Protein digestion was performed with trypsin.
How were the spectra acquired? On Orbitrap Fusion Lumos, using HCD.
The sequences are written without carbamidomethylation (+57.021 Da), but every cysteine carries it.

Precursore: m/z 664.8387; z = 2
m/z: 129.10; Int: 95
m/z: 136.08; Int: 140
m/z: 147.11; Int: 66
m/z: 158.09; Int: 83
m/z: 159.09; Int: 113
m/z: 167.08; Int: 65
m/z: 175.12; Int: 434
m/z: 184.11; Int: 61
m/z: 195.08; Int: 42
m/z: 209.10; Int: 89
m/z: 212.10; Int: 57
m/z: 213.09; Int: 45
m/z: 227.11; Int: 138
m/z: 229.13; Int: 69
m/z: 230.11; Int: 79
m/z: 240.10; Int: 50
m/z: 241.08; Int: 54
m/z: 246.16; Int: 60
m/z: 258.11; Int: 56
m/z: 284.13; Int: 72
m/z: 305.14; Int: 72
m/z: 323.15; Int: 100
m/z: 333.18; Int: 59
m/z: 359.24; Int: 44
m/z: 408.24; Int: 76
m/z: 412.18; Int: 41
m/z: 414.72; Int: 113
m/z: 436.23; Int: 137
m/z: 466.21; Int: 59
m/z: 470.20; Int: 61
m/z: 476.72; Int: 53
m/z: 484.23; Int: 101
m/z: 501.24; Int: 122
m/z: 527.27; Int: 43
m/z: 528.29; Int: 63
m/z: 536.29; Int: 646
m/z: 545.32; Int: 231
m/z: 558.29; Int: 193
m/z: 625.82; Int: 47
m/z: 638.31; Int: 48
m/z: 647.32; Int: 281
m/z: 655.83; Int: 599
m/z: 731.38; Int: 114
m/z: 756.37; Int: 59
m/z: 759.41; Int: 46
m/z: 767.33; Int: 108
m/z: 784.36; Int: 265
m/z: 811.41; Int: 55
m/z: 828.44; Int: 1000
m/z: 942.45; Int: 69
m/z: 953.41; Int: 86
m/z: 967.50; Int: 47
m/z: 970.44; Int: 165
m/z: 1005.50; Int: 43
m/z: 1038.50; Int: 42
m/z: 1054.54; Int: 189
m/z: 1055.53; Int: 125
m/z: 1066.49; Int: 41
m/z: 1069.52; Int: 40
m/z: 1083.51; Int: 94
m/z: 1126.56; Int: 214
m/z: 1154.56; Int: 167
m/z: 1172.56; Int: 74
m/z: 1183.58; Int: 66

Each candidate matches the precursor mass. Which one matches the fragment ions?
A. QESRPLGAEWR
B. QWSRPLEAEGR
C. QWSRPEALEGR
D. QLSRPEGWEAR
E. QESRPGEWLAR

It's E: QESRPGEWLAR.

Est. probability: 0.99
Labelled peaks: 158.09 (y1-NH3); 159.09 (immonium W); 175.12 (y1); 229.13 (y2-NH3); 230.11 (a2); 240.10 (b2-H2O); 241.08 (b2-NH3); 246.16 (y2); 258.11 (b2); 284.13 (internal-PGE); 359.24 (y3); 414.72 (y7++); 470.20 (internal-PGEW); 476.72 (b8-H2O++); 501.24 (b4); 528.29 (y4-NH3); 536.29 (y9++); 545.32 (y4); 655.83 (precursor-H2O++); 731.38 (y6); 756.37 (a7); 767.33 (b7-NH3); 784.36 (b7); 811.41 (y7-NH3); 828.44 (y7); 942.45 (a8); 953.41 (b8-NH3); 967.50 (y8-NH3); 970.44 (b8); 1054.54 (y9-NH3); 1055.53 (a9); 1066.49 (b9-NH3); 1083.51 (b9); 1154.56 (b10); 1183.58 (y10-NH3)